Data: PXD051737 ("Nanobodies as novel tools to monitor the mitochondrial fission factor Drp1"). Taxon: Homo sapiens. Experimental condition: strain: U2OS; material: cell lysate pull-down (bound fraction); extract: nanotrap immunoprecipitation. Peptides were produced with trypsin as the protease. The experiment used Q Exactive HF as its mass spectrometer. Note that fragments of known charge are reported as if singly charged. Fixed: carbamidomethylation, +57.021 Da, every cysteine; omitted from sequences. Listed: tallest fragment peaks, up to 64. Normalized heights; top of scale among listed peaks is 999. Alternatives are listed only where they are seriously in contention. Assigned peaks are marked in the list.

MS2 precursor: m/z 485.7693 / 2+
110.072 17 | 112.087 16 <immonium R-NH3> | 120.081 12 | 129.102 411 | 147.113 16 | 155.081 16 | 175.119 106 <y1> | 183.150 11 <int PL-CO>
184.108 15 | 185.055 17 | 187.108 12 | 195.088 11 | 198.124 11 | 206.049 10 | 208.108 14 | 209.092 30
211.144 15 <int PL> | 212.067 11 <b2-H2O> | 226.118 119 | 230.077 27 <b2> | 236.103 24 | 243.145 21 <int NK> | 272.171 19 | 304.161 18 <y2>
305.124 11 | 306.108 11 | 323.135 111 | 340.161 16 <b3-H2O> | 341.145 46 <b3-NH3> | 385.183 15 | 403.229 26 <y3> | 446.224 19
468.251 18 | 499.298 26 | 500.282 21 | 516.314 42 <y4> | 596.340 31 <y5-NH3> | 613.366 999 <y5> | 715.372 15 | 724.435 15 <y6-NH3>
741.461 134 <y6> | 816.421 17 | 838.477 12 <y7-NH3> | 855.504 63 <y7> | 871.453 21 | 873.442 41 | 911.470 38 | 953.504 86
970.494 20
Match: DNKPLVER
Est. probability: 0.99
Modifications: none
Share of listed intensity explained: 57%
Precursor neutral mass: 969.524 Da
Residues whose order the peaks leave open: none